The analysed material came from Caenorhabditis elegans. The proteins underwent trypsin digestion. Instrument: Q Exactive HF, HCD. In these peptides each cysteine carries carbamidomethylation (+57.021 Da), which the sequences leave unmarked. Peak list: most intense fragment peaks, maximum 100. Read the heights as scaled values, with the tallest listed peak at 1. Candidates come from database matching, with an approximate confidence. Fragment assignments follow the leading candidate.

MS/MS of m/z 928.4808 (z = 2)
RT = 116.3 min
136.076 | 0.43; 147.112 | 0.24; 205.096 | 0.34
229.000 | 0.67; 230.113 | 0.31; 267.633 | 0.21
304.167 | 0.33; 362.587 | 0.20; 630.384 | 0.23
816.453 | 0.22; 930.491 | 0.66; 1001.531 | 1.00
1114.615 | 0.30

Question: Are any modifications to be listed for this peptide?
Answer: Modifications to report: none.

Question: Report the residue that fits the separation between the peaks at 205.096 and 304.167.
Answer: The spacing of 99.071 matches valine (V), whose residue mass is 99.068.

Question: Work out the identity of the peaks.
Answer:
  147.112 y1 +K
  630.384 y5
  816.453 y7 +AD
  930.491 y8 +N
  1001.531 y9 +A
  1114.615 y10 +L
  205.096 b2 +FG
  304.167 b3 +V
  136.076 imm Y

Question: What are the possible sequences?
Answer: FGVTSSYLANADELQIK (confidence 90%)

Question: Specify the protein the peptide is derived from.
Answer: glutamate synthase (NADH) (CELE_W07E11.1, K8F7V7), residues 984 to 1000.

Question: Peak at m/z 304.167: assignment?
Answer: m/z 304.167 corresponds to b3, i.e. the first 3 residues (FGV), charge 1+.

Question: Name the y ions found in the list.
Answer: y1, y5, y7, y8, y9 and y10.